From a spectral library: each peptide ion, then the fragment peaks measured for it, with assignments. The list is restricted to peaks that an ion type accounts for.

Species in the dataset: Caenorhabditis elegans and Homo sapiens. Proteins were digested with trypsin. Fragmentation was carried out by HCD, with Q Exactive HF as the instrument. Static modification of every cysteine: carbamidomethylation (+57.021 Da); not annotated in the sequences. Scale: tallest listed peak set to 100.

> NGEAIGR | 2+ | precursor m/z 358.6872
84.0442  44% (imm. E-H2O)
86.0962  100% (imm. L/I)
102.0547  23% (imm. E)
155.0447  44% (b2-NH3)
172.0714  39% (b2)
175.1186  68% (y1)
284.0872  14% (b3-NH3)
416.2586  31% (y4)
545.3055  26% (y5)
Reliability: highly likely